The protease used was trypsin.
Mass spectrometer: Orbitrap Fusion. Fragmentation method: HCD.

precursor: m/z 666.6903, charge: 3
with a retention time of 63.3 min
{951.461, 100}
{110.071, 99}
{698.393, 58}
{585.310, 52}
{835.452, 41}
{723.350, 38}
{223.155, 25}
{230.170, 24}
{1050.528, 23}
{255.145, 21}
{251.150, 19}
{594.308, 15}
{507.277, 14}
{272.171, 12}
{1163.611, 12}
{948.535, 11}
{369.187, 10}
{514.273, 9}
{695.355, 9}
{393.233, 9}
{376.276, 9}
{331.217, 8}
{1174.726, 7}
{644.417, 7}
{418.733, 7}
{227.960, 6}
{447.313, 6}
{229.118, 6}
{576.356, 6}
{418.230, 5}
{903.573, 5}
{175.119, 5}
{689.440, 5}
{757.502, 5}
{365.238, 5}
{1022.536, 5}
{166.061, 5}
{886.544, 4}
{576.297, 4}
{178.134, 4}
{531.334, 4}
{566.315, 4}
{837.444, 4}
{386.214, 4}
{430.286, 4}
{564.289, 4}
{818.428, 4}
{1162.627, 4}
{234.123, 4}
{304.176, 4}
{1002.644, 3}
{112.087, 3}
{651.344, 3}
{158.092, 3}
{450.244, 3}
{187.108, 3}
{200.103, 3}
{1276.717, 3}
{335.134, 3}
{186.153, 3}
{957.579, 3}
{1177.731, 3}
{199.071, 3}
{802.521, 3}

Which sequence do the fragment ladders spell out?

A neutral mass of 1997.049 Da follows from the precursor at m/z 666.6903 with charge 3+.

The y-ion series, read from the C-terminus, with a start of 19.018 (water plus a proton):
y1 175.119: +156.101 = R
y2 272.171: +97.052 = P
y3 386.214: +114.043 = N
y4 514.273: +128.059 = Q
y5 585.310: +71.037 = A
y6 698.393: +113.083 = L/I
y7 835.452: +137.059 = H
y8 948.535: +113.083 = L/I
y10 1162.627: +214.092 = possibly D + V (order not shown)
Remainder from the last y ion to MH+: 835.43 = a gap, not read here

b-ion series, N-terminus onward, starting at 1.007 (a proton):
b1 393.233: +392.226 = Y with the terminal +229.16
b2 507.277: +114.044 = N
b3 594.308: +87.031 = S
b4 723.350: +129.042 = E
b6 951.461: +228.111 = possibly D + L/I, or E + V, or M + P (order not shown)
b7 1050.528: +99.067 = V
b8 1163.611: +113.083 = L/I

From b 723.350, y 1162.627 and the neutral mass: 113.09 = L/I
From b 951.461, y 1162.627 and the neutral mass: 115.02 = D

Peptide: [+229.1629]-YNSELDVIHIAQNPR | calculated mass: 1997.053 Da. The masses do not tell L from I, so that choice is not read from the ladders.

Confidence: confident
Interpreted peaks:
- 175.12: y1
- 272.17: y2
- 386.21: y3
- 514.27: y4
- 585.31: y5
- 698.39: y6
- 835.45: y7
- 418.23: y7++
- 948.54: y8
- 1162.63: y10
- 393.23: b1
- 507.28: b2
- 594.31: b3
- 723.35: b4
- 951.46: b6
- 1050.53: b7
- 1163.61: b8
- 158.09: y1-NH3
- 255.15: y2-NH3
- 369.19: y3-NH3
- 576.30: b3-H2O
- 818.43: b5-H2O
- 365.24: a1
- 566.32: a3
- 695.36: a4
- 1022.54: a7
- 200.10: internal-AQ
- 223.16: internal-IH-CO
- 229.12: internal-LD
- 251.15: internal-IH
- 450.24: internal-HIAQ
- 110.07: immonium H
- 112.09: immonium R-NH3
- 230.17: cleaved tag